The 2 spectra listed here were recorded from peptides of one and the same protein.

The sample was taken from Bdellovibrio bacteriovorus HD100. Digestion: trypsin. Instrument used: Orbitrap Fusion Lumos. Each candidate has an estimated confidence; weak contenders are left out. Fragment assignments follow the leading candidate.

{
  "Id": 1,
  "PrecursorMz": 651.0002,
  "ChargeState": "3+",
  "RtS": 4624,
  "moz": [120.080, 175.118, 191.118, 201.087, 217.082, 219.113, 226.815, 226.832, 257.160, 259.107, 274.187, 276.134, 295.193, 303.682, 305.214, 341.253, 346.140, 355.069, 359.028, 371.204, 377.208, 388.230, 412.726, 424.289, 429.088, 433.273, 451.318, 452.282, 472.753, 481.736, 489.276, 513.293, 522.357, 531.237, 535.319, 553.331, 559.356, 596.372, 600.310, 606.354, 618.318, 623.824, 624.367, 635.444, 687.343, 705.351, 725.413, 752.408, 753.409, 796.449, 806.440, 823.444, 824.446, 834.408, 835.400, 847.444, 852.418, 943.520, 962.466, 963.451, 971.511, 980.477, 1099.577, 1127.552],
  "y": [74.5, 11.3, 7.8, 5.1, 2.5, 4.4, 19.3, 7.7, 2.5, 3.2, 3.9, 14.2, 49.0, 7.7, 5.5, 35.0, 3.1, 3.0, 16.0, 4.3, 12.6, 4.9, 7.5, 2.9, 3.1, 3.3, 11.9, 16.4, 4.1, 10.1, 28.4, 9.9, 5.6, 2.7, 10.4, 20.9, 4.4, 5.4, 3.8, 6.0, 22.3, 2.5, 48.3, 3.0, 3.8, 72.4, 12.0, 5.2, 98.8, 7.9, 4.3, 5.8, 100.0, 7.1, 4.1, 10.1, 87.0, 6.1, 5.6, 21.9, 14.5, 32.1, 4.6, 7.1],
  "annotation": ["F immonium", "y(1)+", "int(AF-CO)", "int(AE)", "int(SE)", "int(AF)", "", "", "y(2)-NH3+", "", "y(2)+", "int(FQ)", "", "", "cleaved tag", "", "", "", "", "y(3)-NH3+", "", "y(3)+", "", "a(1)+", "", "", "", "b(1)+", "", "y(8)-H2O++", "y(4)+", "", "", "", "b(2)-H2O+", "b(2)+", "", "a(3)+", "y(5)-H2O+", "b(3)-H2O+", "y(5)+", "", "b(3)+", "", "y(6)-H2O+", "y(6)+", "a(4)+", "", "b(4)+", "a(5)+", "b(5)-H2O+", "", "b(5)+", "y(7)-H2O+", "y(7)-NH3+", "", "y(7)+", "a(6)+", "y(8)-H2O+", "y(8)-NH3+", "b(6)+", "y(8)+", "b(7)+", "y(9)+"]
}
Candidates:
- (+304.21)-FTAEAFQFSETNVR - 99%

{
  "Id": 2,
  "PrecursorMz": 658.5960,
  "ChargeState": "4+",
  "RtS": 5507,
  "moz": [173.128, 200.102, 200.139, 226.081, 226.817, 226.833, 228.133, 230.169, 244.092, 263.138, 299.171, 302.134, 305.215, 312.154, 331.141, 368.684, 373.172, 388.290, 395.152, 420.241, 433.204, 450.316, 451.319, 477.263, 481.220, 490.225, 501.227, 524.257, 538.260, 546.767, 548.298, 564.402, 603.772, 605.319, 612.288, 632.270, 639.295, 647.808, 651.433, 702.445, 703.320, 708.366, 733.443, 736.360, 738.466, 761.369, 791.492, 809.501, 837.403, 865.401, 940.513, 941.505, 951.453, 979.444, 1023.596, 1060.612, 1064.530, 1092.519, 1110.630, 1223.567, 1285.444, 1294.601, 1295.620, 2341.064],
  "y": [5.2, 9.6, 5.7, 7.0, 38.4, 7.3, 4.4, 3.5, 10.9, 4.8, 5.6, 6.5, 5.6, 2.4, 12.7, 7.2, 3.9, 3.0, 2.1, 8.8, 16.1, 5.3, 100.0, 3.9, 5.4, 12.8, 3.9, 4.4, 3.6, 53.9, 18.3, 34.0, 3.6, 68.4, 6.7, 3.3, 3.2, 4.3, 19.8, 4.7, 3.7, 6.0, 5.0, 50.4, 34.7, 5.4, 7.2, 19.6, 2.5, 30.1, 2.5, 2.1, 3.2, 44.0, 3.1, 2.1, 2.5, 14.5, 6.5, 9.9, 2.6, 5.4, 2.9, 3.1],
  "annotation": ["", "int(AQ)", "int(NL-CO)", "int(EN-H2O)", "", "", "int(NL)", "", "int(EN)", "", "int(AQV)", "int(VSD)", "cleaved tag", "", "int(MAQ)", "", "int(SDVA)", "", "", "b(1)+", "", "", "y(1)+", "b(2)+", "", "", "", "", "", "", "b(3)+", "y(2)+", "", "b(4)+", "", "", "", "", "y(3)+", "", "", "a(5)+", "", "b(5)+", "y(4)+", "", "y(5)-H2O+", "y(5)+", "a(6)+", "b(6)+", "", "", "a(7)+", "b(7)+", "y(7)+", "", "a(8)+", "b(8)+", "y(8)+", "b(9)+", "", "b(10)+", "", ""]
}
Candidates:
- (+304.21)-DGAGMENLMAQVSDVASSLK(+304.21) - 99%

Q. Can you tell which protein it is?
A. ABC-type organic solvent transporter, solute-binding periplasmic protein (Bd3120, Q6MIN3).

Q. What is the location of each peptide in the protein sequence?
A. DGAGMENLMAQVSDVASSLK (132-151), FTAEAFQFSETNVR (394-407).

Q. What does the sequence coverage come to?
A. They cover 34 of 458 residues (7%).